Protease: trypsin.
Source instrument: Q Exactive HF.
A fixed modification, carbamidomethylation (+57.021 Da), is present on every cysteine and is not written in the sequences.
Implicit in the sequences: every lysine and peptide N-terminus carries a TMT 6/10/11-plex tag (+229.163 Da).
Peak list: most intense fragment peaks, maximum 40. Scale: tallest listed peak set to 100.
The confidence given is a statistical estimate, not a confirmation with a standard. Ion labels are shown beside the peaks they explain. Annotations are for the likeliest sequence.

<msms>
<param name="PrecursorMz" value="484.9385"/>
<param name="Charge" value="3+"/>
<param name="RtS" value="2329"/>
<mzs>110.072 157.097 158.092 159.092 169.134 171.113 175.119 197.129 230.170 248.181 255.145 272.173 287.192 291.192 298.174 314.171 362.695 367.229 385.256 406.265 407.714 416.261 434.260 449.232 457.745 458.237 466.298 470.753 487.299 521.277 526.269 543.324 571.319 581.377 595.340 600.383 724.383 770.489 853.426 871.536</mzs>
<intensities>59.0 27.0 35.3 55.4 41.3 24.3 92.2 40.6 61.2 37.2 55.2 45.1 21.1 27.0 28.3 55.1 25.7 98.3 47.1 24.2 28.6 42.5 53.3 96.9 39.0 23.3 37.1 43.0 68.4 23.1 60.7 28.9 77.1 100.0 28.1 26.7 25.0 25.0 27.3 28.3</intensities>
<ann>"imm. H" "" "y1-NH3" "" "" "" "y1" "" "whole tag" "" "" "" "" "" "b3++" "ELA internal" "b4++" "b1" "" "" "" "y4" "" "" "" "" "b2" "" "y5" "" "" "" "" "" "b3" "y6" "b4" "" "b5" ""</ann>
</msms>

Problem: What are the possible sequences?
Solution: HVEEELAAIGR (99%)